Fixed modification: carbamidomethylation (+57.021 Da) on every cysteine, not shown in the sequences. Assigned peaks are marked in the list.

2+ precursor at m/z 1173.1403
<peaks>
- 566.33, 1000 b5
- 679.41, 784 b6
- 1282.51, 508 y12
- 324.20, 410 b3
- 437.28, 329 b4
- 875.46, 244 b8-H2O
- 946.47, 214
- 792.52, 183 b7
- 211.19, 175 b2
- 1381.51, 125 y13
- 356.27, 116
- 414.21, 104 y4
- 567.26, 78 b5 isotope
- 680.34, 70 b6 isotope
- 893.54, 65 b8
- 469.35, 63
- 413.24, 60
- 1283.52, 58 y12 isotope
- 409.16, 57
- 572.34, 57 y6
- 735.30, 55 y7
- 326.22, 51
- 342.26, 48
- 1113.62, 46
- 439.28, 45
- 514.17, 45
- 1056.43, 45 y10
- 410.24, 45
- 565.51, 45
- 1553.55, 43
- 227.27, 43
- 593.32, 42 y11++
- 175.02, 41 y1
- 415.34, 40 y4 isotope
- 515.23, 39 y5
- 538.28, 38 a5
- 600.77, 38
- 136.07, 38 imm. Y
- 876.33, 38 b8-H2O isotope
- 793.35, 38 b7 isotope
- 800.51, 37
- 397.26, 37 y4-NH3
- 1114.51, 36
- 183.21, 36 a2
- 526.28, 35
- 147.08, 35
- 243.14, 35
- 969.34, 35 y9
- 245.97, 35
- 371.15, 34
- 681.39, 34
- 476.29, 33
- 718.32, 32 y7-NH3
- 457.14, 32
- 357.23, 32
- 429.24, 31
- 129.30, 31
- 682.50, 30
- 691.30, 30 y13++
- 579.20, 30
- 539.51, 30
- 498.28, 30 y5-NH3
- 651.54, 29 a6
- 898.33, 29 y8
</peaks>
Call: [Delta:H(2)C(2)]-IALIELITAVPESAYYGTPAAR [90%]
Calculated monoisotopic mass: 2344.2678 Da; Intensity explained: 77%; Cleavages seen: 18 of 21; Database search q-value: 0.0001; Neutral mass: 2344.266 Da

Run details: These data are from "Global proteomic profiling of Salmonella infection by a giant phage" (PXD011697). The specimen is from Salmonella phage SPN3US. Recorded for this sample: material: cells; medium: M9CA medium with glucose. Proteins were digested with trypsin. Instrument: Orbitrap Fusion Lumos. Fragment tolerance: 0.5 m/z.